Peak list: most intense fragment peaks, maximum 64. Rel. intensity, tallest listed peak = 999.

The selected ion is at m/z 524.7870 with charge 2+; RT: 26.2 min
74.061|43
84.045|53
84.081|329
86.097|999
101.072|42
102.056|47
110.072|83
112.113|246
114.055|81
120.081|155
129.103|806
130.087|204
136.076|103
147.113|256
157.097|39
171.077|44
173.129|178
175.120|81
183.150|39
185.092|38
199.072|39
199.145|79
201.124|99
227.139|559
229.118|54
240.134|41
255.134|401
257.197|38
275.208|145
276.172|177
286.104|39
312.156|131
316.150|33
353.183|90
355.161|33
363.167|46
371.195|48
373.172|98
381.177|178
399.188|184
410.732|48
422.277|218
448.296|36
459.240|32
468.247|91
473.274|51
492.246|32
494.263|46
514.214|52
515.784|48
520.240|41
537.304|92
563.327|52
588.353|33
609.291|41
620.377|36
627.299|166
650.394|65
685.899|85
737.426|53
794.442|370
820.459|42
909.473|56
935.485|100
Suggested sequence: none found

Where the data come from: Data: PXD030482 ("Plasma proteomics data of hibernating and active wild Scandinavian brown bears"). Species sampled: Ursus arctos arctos. Conditions of this sample: material: blood plasma (EDTA); extract: 50K MWCO filter permeate. Peptides were produced with trypsin as the protease. MS2 spectra: HCD, acquired on Q Exactive HF.